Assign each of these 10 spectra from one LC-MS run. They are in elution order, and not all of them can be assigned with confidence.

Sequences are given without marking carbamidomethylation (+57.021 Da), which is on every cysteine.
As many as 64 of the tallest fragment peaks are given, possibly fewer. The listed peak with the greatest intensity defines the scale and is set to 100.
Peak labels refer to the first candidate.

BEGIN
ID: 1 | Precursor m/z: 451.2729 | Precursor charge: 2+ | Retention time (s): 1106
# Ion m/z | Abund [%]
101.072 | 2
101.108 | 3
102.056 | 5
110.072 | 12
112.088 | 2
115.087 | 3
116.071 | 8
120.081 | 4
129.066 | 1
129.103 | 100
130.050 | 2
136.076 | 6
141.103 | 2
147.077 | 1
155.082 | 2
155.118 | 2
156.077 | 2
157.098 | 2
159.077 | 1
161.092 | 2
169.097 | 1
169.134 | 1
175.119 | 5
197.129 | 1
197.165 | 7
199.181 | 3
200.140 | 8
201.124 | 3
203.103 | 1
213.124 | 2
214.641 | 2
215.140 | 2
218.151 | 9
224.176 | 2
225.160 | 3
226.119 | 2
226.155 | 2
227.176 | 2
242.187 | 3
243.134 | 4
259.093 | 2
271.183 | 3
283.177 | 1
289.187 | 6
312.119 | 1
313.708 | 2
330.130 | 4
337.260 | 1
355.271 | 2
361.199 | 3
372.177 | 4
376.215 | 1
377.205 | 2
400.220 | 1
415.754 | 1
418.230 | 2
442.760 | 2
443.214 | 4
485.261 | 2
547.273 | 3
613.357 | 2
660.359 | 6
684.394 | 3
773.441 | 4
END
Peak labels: a1 = 101.108 | immonium E = 102.056 | y2-H2O = 200.140 | y2-NH3 = 201.124 | y2 = 218.151 | b2-H2O = 224.176 | b2-NH3 = 225.160 | b2 = 242.187 | y3 = 289.187 | b3-H2O = 337.260 | b3 = 355.271 | y4-H2O = 400.220 | y4 = 418.230 | parent-NH3^2 = 442.760 | y5 = 547.273 | b5 = 613.357 | y6 = 660.359 | b6 = 684.394 | y7 = 773.441
Call: KLIEEAKA (confident, 99%)
Modified residues: none
Error: +3.6 ppm
Bond coverage: 6 of 7
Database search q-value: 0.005
Precursor neutral mass: 900.531 Da
Residues whose order the peaks leave open: K7-A8

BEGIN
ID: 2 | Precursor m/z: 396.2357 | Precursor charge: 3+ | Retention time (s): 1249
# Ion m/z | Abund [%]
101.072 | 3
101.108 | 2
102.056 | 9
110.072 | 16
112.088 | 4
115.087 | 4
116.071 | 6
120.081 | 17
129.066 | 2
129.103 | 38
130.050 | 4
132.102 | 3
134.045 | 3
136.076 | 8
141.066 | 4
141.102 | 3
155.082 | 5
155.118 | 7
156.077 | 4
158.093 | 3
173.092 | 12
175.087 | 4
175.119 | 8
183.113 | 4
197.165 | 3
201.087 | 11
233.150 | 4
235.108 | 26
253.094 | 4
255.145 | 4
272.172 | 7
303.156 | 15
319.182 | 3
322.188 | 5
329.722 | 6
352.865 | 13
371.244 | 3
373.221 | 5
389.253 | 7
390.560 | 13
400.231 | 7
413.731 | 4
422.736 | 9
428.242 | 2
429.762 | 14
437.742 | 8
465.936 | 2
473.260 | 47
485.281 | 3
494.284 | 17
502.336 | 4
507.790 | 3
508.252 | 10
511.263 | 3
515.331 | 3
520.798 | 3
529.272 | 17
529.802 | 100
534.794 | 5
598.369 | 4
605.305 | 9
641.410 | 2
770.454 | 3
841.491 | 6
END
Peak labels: a1 = 101.108 | immonium E = 102.056 | immonium R-NH3 = 112.088 | y1 = 132.102 | b2-NH3 = 183.113 | y2 = 233.150 | y5^2 = 329.722 | y3-H2O = 371.244 | y3 = 389.253 | parent-NH3^3 = 390.560 | y7^2 = 429.762 | y8-H2O^2 = 485.281 | y8^2 = 494.284 | y4 = 502.336 | y9-H2O^2 = 520.798 | y9^2 = 529.802 | y5-NH3 = 641.410 | y6-NH3 = 770.454 | y7-NH3 = 841.491
Call: KAEAERLRTL (confident, 99%)
Modified residues: none
Error: +1.9 ppm
Bond coverage: 8 of 9
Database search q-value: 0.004
Precursor neutral mass: 1185.685 Da
Residues whose order the peaks leave open: A4-E5

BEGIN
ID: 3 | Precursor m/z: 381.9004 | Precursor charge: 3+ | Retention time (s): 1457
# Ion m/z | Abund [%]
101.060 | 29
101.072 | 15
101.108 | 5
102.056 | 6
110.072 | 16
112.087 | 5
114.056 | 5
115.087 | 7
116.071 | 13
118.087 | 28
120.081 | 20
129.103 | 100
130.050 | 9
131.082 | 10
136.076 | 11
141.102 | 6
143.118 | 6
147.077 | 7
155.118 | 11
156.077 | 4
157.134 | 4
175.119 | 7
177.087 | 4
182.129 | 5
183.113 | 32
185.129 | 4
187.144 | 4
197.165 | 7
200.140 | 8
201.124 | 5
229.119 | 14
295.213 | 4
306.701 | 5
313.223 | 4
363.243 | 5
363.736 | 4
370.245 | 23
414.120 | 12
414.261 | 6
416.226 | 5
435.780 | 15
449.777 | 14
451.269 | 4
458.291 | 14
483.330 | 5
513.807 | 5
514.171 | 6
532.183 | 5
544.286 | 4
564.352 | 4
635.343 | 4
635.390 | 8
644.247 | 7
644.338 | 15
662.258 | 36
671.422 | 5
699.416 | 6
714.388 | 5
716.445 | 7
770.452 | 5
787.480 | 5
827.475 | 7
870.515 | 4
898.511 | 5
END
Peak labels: immonium Q = 101.072 | a1 = 101.108 | immonium R-NH3 = 112.087 | y1 = 118.087 | b2-H2O = 182.129 | b2-NH3 = 183.113 | b2 = 200.140 | y2-NH3 = 229.119 | b3-H2O = 295.213 | b3 = 313.223 | b7^2 = 363.736 | b4 = 370.245 | b8^2 = 414.261 | internal SRTA = 416.226 | b9^2 = 449.777 | b5 = 483.330 | b10^2 = 513.807 | y6-NH3 = 644.338
Call: KALGLSRTAQV (confident, 99%)
Modified residues: none
Error: +1.9 ppm
Bond coverage: 8 of 10
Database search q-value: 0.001
Precursor neutral mass: 1142.679 Da
Residues whose order the peaks leave open: K1-A2, S6-R7

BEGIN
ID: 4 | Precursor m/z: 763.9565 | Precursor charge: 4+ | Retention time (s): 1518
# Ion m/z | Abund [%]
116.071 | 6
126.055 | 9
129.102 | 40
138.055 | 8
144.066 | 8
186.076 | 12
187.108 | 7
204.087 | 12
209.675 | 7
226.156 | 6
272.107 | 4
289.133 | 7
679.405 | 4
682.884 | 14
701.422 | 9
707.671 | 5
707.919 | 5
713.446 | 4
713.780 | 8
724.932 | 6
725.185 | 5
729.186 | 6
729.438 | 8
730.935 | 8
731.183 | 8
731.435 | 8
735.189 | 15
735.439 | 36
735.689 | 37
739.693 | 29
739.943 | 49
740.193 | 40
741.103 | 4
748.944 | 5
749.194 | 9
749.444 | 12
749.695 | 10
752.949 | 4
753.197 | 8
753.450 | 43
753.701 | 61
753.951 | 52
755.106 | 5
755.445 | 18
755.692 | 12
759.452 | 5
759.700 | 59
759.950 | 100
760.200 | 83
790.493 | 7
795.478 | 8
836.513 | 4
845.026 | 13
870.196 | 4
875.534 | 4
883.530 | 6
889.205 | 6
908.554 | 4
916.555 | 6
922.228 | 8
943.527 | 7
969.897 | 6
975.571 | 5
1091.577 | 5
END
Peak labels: y1 = 116.071 | y2-H2O = 226.156 | b2-NH3 = 272.107 | b2 = 289.133 | b13^2 = 682.884 | y19^3 = 713.446 | y19^3 isotope = 713.780 | b21^3 = 755.106 | parent-H2O^4 = 759.452 | parent-NH3^4 = 759.700 | parent-NH3^4 isotope = 759.950 | parent-NH3^4 2nd isotope = 760.200 | y7 = 790.493 | y23^3 = 836.513 | y15^2 = 845.026 | y24^3 = 870.196 | y25^3 = 889.205 | y26^3 = 922.228 | y27^3 = 975.571 | b11-H2O = 1091.577
Call: KCVGTGGVRPPVRPPVRPPVRPPVRPKP (fairly confident, 90%)
Modified residues: only the fixed ones
Error: +3.3 ppm
Bond coverage: 9 of 27
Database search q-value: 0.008
Precursor neutral mass: 3051.797 Da
Residues whose order the peaks leave open: G6-R9, P10-R13, P14-R21, P22-K27

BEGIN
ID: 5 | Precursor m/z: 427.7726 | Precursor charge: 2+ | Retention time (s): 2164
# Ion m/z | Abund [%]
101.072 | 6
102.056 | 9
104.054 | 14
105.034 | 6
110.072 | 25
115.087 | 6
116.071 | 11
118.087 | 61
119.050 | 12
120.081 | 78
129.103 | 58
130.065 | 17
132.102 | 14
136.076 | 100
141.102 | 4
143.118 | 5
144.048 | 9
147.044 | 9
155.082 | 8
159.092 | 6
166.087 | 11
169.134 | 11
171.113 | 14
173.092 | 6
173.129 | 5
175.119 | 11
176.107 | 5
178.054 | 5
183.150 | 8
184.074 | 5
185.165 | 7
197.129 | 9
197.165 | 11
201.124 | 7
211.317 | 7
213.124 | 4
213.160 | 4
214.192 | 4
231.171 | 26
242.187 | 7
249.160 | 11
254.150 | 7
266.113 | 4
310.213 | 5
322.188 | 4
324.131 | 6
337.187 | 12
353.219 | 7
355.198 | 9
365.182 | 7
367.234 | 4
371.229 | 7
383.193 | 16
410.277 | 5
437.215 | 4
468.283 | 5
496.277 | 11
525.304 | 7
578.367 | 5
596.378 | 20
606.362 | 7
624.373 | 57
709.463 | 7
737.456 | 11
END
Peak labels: immonium E = 102.056 | y1 = 118.087 | y2-H2O = 213.160 | a2 = 214.192 | y2 = 231.171 | b2 = 242.187 | b5-H2O^2 = 254.150 | internal PVL = 310.213 | b3-H2O = 353.219 | internal GPVL = 367.234 | b3 = 371.229 | internal EGPV = 383.193 | b5 = 525.304 | a6 = 596.378 | b6-H2O = 606.362 | b6 = 624.373 | a7 = 709.463 | b7 = 737.456
Call: KLEGPVLV (fairly confident, 90%)
Modified residues: none
Error: +3.9 ppm
Bond coverage: 5 of 7
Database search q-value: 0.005
Precursor neutral mass: 853.531 Da
Residues whose order the peaks leave open: K1-L2, G4-P5

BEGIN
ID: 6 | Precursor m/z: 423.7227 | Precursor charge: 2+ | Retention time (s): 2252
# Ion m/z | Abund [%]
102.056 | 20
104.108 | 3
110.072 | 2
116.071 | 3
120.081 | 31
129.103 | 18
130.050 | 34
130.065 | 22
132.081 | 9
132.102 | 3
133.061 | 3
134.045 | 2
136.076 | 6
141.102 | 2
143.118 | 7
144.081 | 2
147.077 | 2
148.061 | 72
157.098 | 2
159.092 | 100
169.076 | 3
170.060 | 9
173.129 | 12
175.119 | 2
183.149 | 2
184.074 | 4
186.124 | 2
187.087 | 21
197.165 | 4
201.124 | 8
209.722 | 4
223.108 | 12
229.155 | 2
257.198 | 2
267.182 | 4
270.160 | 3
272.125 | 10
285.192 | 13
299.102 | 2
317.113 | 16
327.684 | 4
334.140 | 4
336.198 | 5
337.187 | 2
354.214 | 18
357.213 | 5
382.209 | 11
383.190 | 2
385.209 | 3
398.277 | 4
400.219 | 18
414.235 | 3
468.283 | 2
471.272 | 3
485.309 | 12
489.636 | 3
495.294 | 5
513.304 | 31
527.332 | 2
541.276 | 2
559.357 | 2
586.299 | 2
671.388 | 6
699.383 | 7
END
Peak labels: immonium E = 102.056 | internal GV-CO = 129.103 | y1-H2O = 130.050 | y1 = 148.061 | internal GV = 157.098 | immonium W = 159.092 | b2 = 186.124 | a3 = 257.198 | b3-H2O = 267.182 | internal GVD = 272.125 | b3 = 285.192 | y2 = 334.140 | b4-H2O = 382.209 | b4-NH3 = 383.190 | internal GVDL = 385.209 | b4 = 400.219 | a5 = 485.309 | b5-H2O = 495.294 | b5 = 513.304 | a6 = 671.388 | b6 = 699.383
Call: KGVDLWE (fairly confident, 90%)
Modified residues: none
Error: +3.0 ppm
Bond coverage: 5 of 6
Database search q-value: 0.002
Precursor neutral mass: 845.431 Da
Residues whose order the peaks leave open: K1-G2

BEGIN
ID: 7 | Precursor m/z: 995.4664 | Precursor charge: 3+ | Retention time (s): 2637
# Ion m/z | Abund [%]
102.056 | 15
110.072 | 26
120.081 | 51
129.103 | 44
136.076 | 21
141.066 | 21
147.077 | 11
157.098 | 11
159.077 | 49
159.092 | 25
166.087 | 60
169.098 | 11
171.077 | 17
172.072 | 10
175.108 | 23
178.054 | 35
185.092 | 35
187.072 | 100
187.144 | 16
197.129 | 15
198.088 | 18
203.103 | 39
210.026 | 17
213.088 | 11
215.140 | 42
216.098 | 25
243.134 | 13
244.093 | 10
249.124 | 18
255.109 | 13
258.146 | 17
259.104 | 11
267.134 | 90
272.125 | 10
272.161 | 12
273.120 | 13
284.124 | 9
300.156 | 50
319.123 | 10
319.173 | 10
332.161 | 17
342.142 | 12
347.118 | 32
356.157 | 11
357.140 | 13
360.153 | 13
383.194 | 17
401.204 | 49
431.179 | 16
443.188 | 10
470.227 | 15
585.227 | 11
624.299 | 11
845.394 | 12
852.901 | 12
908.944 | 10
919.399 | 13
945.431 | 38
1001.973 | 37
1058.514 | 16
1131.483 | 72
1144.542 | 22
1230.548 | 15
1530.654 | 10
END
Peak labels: none made
Call: no reliable match
Precursor neutral mass: 2983.377 Da

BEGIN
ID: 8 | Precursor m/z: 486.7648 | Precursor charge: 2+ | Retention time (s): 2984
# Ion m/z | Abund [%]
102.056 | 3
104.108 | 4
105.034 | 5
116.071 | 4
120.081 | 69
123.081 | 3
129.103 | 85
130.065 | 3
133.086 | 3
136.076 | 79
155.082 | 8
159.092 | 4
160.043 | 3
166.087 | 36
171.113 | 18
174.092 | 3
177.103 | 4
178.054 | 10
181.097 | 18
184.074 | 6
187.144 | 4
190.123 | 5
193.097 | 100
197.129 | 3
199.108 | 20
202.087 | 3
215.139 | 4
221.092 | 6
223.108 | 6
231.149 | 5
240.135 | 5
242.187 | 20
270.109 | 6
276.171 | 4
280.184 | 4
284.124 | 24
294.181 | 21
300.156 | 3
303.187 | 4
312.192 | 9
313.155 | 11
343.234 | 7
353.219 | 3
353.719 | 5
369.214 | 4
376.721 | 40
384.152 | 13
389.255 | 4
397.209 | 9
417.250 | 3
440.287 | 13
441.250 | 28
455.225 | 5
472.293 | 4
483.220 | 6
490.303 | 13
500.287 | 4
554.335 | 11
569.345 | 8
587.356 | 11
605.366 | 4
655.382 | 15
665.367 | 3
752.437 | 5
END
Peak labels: none made
Call: unidentified
Precursor neutral mass: 971.515 Da

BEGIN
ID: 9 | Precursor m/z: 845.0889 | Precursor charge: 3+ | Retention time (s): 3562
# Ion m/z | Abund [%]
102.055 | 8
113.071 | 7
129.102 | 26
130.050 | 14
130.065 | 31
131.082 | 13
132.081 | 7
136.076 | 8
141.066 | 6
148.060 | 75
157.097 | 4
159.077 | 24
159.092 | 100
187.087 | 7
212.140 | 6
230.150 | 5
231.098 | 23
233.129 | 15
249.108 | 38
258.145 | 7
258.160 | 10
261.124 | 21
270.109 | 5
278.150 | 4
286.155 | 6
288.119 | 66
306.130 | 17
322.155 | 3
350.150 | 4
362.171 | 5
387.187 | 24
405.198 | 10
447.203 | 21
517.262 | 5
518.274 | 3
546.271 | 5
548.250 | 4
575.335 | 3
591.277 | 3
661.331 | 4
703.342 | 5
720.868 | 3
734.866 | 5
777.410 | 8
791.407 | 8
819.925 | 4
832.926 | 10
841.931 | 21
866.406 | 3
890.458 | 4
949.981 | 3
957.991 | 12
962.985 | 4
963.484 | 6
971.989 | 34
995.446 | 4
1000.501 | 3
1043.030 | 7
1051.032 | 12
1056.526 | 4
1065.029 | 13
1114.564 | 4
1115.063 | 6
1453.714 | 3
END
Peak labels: none made
Call: unassigned
Precursor neutral mass: 2532.245 Da

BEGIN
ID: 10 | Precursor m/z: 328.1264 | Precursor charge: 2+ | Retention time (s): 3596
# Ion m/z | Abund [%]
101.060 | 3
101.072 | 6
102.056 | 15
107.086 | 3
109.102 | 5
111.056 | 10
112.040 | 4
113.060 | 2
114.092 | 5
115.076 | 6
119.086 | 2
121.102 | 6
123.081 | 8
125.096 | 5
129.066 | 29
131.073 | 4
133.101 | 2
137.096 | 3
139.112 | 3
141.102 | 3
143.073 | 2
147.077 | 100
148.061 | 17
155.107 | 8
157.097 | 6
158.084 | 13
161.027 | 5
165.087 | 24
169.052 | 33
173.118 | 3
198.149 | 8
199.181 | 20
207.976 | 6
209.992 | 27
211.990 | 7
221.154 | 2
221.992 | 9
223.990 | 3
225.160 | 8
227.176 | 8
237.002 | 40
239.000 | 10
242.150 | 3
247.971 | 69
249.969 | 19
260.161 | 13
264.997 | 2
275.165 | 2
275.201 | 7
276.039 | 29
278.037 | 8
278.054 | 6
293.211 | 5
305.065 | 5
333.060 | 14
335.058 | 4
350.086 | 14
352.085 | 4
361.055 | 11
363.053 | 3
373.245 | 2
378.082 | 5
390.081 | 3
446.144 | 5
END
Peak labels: none made
Call: no confident match
Precursor neutral mass: 654.238 Da

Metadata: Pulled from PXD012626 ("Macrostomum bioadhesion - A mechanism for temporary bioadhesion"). The sample derives from Macrostomum lignano. The study identifies the proteins behind temporary adhesion in the flatworm Macrostomum lignano. Adhesive footprints from intact and tail-amputated worms, deglycosylated tail tissue, and lectin PNA pull-downs with blocked-lectin controls were analysed by LC-MS/MS after digestion with different proteases. The sample: strain: DV1; material: tail tissue; extract: deglycosylated. For digestion, Lys-N was used. Peptides were fragmented with HCD and the spectra were recorded on Q Exactive.